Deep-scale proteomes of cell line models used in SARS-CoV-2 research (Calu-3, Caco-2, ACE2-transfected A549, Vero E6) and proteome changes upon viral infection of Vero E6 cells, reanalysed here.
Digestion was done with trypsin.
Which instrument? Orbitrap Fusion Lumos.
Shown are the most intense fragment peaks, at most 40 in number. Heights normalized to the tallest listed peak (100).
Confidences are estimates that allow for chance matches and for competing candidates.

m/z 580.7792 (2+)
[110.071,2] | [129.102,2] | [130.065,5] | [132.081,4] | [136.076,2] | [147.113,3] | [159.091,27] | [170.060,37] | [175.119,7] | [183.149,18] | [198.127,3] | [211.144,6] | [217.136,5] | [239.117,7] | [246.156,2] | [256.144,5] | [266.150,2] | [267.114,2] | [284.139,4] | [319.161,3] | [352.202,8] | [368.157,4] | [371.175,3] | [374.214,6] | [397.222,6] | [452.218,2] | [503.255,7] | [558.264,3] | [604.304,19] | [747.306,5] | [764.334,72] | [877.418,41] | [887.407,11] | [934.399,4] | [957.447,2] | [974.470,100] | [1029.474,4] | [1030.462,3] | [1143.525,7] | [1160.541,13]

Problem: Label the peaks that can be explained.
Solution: 175.12 (y1), 246.16 (y2), 374.21 (y3), 503.26 (y4), 604.30 (y5), 764.33 (y6), 877.42 (y7), 974.47 (y8), 284.14 (b2), 397.22 (b3), 747.31 (y6-17), 957.45 (y8-17), 256.14 (a2), 183.15 (internal-PI-28), 211.14 (internal-PI), 371.18 (internal-PIC(cam)), 159.09 (imm W)

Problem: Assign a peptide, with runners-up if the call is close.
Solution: WPIC(cam)TEQAR
Confidence: almost certain, 99%

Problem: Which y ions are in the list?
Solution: y1, y2, y3, y4, y5, y6, y7 and y8.

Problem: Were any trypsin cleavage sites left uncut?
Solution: Zero.

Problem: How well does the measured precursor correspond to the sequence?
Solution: Calc. m/z 580.7795, error -0.5 ppm.

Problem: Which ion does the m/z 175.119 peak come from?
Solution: The ion observed at m/z 175.119 is y1. It represents the last residue (R), charge 1+.